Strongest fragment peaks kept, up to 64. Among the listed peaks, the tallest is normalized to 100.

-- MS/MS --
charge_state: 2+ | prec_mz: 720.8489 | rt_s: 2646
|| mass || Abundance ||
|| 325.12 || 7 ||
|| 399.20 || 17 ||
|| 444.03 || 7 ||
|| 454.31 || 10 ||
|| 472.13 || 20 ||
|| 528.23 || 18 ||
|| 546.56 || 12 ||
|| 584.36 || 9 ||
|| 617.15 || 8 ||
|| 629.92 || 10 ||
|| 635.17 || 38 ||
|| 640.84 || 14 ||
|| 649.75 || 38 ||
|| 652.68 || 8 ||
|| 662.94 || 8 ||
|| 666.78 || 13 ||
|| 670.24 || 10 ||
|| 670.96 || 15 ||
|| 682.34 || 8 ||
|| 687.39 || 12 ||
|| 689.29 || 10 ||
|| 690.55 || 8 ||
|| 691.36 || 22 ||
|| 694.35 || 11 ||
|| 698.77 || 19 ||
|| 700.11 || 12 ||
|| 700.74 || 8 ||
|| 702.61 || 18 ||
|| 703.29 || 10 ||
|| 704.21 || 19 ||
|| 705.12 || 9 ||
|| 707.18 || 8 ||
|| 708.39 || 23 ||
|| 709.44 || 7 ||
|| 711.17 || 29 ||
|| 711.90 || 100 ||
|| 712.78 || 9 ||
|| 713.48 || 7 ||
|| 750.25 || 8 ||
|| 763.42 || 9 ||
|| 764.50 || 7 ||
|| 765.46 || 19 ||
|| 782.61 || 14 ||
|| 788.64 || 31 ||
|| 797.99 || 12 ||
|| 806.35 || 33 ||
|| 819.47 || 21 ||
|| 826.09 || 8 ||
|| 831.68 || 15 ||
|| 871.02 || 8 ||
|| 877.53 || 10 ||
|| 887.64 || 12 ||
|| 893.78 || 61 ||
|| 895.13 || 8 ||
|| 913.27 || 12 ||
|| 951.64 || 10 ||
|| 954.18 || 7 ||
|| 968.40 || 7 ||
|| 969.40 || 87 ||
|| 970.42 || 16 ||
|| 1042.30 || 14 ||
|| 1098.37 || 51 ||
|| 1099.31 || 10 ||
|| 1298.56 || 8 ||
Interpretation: AASLEYDYETIR[+10.0083]
Chance of being right: 0.99
Modifications: a heavy SILAC label on R12
Formula: C57[13C]6H95N11[15N]4O23
Monoisotopic mass: 1439.6808 Da
Precursor mass error: +1.7 ppm
Intensity explained: 46%
Protein match: Membrane-bound acylglycerophosphatidylinositol O-acyltransferase MBOAT7 (MBOAT7, Q96N66)
Location: 289-300
Stretches of unproven order: S3-L4, T10-R12
Explained peaks: 325.12 = b4-H2O; 399.20 = y3; 444.03 = a5; 472.13 = b5; 528.23 = y4; 617.15 = b6-H2O; 635.17 = b6; 649.75 = y10++; 691.36 = y5; 711.90 = parent-H2O++; 750.25 = b7; 806.35 = y6; 913.27 = b8; 969.40 = y7; 970.42 = y7 M+1; 1042.30 = b9; 1098.37 = y8; 1099.31 = y8 M+1; 1298.56 = y10

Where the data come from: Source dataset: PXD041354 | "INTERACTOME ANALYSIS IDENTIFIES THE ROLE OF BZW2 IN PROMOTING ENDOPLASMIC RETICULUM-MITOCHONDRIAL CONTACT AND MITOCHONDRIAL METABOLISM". The specimen is from Homo sapiens. The sample: strain: HEK293; material: cells; genotype: stable BZW2 expression; extract: anti-FLAG immunoprecipitation. For digestion, trypsin was used. Acquired on Orbitrap Fusion with CID. Fragments were measured at unit resolution, so match them within 0.5 m/z.